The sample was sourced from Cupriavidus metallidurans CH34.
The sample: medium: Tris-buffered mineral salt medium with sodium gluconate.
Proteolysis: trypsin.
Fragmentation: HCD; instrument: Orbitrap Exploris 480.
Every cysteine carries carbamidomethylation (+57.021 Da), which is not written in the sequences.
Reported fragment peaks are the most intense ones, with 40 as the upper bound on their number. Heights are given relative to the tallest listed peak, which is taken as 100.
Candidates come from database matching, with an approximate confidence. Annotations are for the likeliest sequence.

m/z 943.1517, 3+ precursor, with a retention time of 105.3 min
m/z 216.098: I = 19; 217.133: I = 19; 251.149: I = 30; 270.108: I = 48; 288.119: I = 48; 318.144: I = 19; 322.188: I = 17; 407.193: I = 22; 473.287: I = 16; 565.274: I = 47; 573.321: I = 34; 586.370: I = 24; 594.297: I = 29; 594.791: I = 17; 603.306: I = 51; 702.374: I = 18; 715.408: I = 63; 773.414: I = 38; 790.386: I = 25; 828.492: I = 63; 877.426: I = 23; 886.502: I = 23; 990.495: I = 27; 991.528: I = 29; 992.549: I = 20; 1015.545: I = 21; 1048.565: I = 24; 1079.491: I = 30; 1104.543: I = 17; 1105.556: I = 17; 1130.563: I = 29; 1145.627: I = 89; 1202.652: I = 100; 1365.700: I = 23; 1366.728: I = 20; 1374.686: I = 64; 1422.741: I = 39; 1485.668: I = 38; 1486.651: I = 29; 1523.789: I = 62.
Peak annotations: 473.287: y4 | 586.370: y5 +I | 715.408: y6 +E | 828.492: y7 +I | 1048.565: y9 +GY | 1145.627: y10 +P | 573.321: y10^2 | 1202.652: y11 +G | 1365.700: y12 +Y | 1422.741: y13 +G | 1523.789: y14 +T | 251.149: b2 +LH | 322.188: b3 +A | 565.274: b5 +DQ | 790.386: b7 +PQ | 877.426: b8 +S | 990.495: b9 +L | 1104.543: b10 +N | 603.306: b11^2 +T | 594.297: b11-18^2 | 594.791: b11-17^2 | 216.098: internal QS | 318.144: internal YGP | 1105.556: b10 M+1
Sequence: LHADQPQSLNTVTGYGPGYIEINAIR, 99%
PTMs: none
Monoisotopic mass: 2826.4301 Da
Precursor error: +1.1 ppm
Explained intensity: 64%
Bond coverage: 18 of 25
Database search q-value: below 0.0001
Organism: Cupriavidus metallidurans
Residues whose order the peaks leave open: L1-H2, D4-Q5, P6-Q7, G18-Y19, N23-R26